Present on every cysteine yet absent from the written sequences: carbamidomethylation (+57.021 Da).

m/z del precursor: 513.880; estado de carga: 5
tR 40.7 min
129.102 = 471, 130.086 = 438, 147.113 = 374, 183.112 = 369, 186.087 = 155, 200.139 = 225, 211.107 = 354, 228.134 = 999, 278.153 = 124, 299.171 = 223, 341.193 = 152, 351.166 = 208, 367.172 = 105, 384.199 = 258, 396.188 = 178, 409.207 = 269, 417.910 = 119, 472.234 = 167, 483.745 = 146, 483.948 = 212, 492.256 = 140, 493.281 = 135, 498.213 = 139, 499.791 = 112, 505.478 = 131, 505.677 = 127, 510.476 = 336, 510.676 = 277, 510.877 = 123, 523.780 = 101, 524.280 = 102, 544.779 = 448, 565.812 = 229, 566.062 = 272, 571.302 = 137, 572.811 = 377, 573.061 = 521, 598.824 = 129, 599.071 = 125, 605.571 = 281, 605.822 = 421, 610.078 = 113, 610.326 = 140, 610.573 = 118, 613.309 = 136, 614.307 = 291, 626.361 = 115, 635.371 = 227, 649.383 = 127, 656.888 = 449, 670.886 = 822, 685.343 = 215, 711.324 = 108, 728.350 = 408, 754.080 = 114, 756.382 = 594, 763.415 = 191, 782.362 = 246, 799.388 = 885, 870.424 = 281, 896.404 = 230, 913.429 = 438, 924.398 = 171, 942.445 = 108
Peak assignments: nothing assigned
Best match: not identified

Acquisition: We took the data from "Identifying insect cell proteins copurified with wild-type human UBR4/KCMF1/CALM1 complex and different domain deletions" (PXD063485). Organism of origin: Trichoplusia ni. Sample details: strain: High Five cells; material: purified recombinant human UBR4/KCMF1/CALM1 complex with copurified insect proteins; extract: HisTrap affinity and size-exclusion purification. The digestion used trypsin. Mass spectrometer: Orbitrap Exploris 480. Fragmentation method: HCD.